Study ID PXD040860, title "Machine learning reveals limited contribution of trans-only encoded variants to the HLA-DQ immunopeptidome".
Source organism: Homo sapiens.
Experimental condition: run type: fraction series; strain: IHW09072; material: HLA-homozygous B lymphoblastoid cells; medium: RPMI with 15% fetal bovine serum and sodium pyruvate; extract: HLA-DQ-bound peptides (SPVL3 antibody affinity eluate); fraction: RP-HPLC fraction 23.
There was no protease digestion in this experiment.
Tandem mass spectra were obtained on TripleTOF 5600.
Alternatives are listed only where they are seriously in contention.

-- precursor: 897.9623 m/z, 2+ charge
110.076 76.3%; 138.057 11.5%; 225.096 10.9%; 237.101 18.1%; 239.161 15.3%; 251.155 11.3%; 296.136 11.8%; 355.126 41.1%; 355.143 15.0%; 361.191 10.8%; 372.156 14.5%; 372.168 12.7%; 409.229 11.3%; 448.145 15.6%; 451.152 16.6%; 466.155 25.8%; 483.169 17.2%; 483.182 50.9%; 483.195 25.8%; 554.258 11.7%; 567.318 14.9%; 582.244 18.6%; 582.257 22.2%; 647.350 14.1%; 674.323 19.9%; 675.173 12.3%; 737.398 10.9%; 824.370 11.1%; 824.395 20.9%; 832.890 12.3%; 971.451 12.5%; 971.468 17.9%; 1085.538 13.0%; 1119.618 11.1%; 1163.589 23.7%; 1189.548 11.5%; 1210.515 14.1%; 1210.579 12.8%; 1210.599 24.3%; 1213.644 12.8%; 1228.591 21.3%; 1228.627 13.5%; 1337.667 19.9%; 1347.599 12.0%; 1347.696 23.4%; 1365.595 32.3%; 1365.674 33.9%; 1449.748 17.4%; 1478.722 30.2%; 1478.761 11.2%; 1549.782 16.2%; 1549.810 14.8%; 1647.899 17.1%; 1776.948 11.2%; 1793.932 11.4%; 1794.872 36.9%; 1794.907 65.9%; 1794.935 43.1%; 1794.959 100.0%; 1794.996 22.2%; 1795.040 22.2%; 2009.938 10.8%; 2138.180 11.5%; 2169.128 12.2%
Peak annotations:
parent	1794.91
b4	483.18
b3	355.13
b12	1365.67
b13	1478.72
b4-NH3	466.16
b5	582.26
b11	1228.59
b7	824.40
a12	1337.67
b12-H2O(2+)	674.32
b14	1549.78
y5	567.32
b11-H2O	1210.58
b8	971.45
ASH internal	296.14
a5	554.26
Top candidate: [-17.0265]-QNEQVKNFVASHIANI (99%)
Mods: cyclisation to pyroglutamate on the N-terminus
Elemental formula: C79H123N23O25
Calculated monoisotopic mass: 1793.9060 Da
Mass error: +2.2 ppm
Bond coverage: 9 of 15
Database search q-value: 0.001
Precursor neutral mass: 1793.910 Da
Residues the ladder does not order: Q1-E3, K6-N7, V9-S11, N15-I16